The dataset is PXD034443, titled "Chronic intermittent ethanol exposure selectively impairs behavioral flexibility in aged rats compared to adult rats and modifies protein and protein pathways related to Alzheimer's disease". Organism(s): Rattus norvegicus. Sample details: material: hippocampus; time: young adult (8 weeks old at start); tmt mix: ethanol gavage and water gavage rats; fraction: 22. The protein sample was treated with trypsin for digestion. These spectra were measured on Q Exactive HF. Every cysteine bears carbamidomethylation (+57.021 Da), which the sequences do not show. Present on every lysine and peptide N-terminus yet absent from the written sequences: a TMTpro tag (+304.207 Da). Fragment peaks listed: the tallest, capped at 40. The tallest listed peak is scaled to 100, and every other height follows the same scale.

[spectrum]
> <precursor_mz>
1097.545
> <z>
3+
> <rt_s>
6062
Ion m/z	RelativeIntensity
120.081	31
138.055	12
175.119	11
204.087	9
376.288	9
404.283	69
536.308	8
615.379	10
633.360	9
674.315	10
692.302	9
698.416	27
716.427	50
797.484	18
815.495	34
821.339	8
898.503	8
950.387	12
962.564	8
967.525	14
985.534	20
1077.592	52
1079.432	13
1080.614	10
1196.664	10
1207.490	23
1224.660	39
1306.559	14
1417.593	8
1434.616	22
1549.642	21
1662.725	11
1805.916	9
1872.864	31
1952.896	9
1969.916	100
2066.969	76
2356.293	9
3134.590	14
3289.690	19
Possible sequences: {"VPNTVFDFPPPLLDQVQEEECEVER": "99%"}
PTMs: only the fixed ones; Intensity explained: 86%; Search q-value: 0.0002; Organism: Rattus norvegicus; Precursor neutral mass: 3289.613 Da; Order not fixed by the main ion series: P2-N3, P11-L12, C21-E24
Fragment assignments: 1969.916 y16; 2066.969 y17; 404.283 b1; 1077.592 b7; 716.427 b4; 1224.660 b8; 815.495 b5; 1872.864 y15; 120.081 immonium F; 698.416 b4-H2O; 1207.490 y9; 1434.616 y11; 1549.642 y12; 797.484 b5-H2O; 1306.559 y10; 1079.432 y8; 950.387 y7; 1662.725 y13; 175.119 y1; 674.315 PNTVFD internal; 615.379 b3; 1196.664 a8; 1952.896 y16-NH3; 376.288 a1; 692.302 y5; 633.360 PPPLLD internal; 821.339 y6; 536.308 PPLLD internal; 962.564 b6; 1417.593 y11-NH3